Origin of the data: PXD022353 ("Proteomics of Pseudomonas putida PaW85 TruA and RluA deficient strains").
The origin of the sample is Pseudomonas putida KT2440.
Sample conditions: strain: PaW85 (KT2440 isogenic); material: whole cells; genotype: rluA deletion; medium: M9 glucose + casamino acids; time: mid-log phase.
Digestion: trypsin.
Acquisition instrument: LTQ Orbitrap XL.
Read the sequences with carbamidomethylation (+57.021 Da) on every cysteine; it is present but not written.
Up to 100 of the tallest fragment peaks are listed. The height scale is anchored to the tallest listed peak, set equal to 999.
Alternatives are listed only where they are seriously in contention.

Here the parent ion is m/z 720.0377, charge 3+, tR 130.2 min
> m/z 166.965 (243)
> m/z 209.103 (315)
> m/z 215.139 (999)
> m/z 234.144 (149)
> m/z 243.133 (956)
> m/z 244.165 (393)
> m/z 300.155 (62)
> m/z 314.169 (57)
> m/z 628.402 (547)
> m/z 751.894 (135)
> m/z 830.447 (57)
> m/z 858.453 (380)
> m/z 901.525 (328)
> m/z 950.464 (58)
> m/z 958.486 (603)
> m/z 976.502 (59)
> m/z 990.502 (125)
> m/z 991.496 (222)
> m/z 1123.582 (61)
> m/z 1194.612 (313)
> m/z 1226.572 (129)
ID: LEAEGGVLGVCDKSDPALISK
Conf.: 0.90
Alternatives: n/a
Chemical formula: C92H156N24O33S | Backbone bonds with an ion: 7 of 20 | Protein match: S1 motif domain-containing protein (PP_4563, Q88EA3) | Measured neutral mass: 2157.091 Da
Explained peaks:
  234.14 y2+
  628.40 y6+
  830.45 y8+
  751.89 y14++
  858.45 y17++
  958.49 y19++
  243.13 b2+
  314.17 b3+
  215.14 a2+